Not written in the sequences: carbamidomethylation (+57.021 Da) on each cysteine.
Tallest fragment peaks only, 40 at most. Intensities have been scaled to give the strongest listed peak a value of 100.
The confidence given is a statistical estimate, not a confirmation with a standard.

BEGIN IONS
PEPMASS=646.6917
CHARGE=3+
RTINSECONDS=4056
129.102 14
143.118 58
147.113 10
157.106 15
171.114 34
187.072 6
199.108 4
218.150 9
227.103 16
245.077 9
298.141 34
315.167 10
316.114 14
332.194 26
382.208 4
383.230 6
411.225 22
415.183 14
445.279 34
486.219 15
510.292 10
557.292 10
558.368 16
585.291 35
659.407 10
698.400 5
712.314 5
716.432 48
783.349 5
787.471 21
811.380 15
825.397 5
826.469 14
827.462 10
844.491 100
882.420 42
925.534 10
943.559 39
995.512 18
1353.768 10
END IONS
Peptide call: AVADEVPEAIVGAGTILNAK [confident, 99%]
PTMs: none
Molecular formula: C85H144N22O29
Calculated monoisotopic mass: 1937.0470 Da
Protein: 2-dehydro-3-deoxy-phosphogluconate aldolase (BruAb2_0084, Q579Z9)
Protein positions: 59-78
Organism: Brucella abortus
Neutral mass: 1937.053 Da
Interpreted peaks: 844.491 y(9), 143.118 a(2), 716.432 y(7), 882.420 b(9), 943.559 y(10), 585.291 b(6), 171.114 b(2), 445.279 y(4), 298.141 int. PEA, 332.194 y(3), 411.225 int. PEAI, 787.471 y(8), 995.512 b(10), 227.103 int. PE, 558.368 y(5), 486.219 b(5), 811.380 b(8), 129.102 y(1)-H2O, 316.114 int. ADE, 826.469 y(9)-H2O, 415.183 int. VADE, 827.462 y(9)-NH3, 557.292 a(6), 659.407 y(6), 925.534 y(10)-H2O, 1353.768 y(14), 510.292 int. PEAIV, 147.113 y(1), 315.167 y(3)-NH3, 218.150 y(2), 245.077 int. DE, 187.072 int. AD, 199.108 int. PE-CO

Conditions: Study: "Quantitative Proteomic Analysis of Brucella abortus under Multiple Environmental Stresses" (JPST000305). Sampled organism(s): Brucella abortus. Experimental condition: strain: 104-M; material: cells. The digesting enzyme was trypsin. Instrument | Q Exactive.